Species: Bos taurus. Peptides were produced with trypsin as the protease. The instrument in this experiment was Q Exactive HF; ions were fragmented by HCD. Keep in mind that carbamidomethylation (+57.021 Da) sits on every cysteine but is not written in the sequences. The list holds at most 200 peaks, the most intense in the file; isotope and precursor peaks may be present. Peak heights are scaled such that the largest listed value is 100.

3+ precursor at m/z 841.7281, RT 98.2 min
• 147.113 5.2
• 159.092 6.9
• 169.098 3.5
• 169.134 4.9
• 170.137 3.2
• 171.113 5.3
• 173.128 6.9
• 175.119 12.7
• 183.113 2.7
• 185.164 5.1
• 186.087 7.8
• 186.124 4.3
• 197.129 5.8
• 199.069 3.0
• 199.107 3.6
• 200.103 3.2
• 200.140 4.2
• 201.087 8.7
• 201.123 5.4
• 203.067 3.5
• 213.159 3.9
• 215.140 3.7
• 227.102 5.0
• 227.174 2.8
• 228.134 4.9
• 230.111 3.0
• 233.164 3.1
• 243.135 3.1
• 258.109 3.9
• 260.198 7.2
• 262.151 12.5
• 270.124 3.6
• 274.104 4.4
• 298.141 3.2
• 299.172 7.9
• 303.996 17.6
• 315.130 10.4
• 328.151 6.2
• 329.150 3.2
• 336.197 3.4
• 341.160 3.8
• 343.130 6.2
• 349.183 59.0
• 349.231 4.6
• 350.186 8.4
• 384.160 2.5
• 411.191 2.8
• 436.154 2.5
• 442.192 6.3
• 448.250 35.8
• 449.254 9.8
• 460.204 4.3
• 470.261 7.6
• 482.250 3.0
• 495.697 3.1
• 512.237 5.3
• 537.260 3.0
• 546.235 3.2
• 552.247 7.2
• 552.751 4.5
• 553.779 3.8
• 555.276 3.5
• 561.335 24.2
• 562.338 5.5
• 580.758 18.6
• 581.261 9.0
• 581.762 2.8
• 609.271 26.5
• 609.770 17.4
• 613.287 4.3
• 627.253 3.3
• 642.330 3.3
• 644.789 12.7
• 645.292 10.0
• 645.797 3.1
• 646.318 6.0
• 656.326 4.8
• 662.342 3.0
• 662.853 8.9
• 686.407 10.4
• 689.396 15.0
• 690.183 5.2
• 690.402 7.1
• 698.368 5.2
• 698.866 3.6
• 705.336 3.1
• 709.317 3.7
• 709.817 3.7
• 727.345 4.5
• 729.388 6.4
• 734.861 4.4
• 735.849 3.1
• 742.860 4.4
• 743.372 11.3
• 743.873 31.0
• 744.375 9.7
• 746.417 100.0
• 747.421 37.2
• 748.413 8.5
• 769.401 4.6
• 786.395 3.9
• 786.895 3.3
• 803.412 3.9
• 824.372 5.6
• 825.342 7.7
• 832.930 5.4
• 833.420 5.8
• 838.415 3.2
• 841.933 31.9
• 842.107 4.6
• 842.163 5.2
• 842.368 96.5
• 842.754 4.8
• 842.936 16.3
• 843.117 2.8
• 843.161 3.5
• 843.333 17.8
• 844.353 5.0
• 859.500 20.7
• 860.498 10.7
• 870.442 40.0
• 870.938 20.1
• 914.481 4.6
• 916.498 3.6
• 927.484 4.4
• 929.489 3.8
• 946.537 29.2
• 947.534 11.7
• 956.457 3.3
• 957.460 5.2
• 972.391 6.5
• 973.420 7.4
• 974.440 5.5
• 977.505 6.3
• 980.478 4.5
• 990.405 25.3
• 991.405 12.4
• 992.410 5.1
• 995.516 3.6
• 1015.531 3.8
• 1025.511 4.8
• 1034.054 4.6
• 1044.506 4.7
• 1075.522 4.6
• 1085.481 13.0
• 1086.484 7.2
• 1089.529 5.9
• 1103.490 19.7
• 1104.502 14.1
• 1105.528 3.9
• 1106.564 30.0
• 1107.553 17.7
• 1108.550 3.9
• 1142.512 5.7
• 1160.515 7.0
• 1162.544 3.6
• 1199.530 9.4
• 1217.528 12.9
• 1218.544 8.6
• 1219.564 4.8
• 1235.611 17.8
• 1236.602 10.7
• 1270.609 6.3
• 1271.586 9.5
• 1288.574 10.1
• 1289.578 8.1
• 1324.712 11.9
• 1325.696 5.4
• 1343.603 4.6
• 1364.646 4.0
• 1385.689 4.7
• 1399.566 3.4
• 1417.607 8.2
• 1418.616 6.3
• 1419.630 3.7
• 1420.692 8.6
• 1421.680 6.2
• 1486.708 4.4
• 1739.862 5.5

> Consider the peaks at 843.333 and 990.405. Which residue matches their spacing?
Here the gap is 147.072, a match for phenylalanine (F) with its residue mass of 147.068.

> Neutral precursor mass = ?
2522.162 Da, obtained as 3 × (m/z − 1.00728).

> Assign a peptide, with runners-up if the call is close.
TPELGDDDFLGGAECSLGQIVSSR, 99%

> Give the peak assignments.
171.113 [a2]; 173.128 [int(SL-28)]; 175.119 [y1]; 183.113 [int(SL-18)]; 185.164 [int(IV-28)]; 186.087 [int(GQ)]; 199.107 [b2]; 201.087 [int(AE)]; 201.123 [int(SL)]; 213.159 [int(IV)]; 215.140 [int(EL-28)]; 227.102 [int(PE)]; 228.134 [int(LGG)]; 243.135 [int(EL)]; 258.109 [int(GAE)]; 262.151 [y2]; 299.172 [int(LGQ)]; 315.130 [int(GGAE)]; 328.151 [b3]; 336.197 [y6-18(2+)]; 349.183 [y3]; 350.186 [y3 iso1]; 448.250 [y4]; 449.254 [y4 iso1]; 512.237 [int(PELGD)]; 553.779 [y10(2+)]; 561.335 [y5]; 562.338 [y5 iso1]; 613.287 [b6]; 689.396 [y6]; 690.402 [y6 iso1]; 729.388 [y7-17]; 746.417 [y7]; 747.421 [y7 iso1]; 843.333 [b8]; 859.500 [y8]; 860.498 [y8 iso1]; 946.537 [y9]; 947.534 [y9 iso1]; 972.391 [b9-18]; 990.405 [b9]; 991.405 [b9 iso1]; 992.410 [b9 iso2]; 1085.481 [b10-18]; 1086.484 [b10-18 iso1]; 1089.529 [y10-17]; 1103.490 [b10]; 1104.502 [b10 iso1]; 1106.564 [y10]; 1142.512 [b11-18]; 1160.515 [b11]; 1199.530 [b12-18]; 1217.528 [b12]; 1235.611 [y11]; 1288.574 [b13]; 1289.578 [b13 iso1]; 1417.607 [b14]; 1418.616 [b14 iso1]; 1419.630 [b14 iso2]; 1420.692 [y14]

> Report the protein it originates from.
Copine-1 (CPNE1, Q08DB4), residues 85 to 108.

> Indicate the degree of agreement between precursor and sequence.
That is an error of +1.2 ppm, since the calculated m/z is 841.7271.